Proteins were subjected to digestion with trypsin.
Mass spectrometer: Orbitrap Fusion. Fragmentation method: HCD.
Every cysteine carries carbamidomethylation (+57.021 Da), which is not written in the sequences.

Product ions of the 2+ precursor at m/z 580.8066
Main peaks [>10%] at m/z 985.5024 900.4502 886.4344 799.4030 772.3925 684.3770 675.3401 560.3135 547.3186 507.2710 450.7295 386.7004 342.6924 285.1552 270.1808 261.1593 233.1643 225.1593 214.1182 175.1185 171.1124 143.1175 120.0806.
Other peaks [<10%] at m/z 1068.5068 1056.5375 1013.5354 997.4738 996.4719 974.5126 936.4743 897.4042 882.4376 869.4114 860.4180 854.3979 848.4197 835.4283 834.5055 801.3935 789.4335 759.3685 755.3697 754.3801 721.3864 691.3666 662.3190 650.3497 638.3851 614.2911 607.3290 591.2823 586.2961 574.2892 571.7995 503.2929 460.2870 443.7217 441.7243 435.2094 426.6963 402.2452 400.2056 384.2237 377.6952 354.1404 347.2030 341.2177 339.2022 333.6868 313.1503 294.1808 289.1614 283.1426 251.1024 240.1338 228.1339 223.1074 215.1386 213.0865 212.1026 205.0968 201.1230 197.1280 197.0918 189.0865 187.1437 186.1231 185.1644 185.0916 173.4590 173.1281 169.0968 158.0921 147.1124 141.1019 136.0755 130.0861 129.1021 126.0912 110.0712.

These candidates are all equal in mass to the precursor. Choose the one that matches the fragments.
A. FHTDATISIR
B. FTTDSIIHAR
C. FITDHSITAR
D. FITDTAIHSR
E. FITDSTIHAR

Option C. b and y ions matched to peaks: 3 for A, 3 for B, 14 for C, 10 for D and 10 for E.

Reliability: 0.99
Interpreted peaks: y_1 175.1185; y_3 347.2030; y_4 460.2870; y_5 547.3186; y_6 684.3770; y_6++ 342.6924; y_7 799.4030; y_7++ 400.2056; y_8 900.4502; y_8++ 450.7295; y_9 1013.5354; y_9++ 507.2710; b_2 261.1593; b_5 614.2911; y_1-NH3 158.0921; y_6-H2O++ 333.6868; y_8-H2O 882.4376; y_8-H2O++ 441.7243; a_2 233.1643; a_5 586.2961; parent-H2O++ 571.7995; int. TDH 354.1404; Imm-H 110.0712; Imm-F 120.0806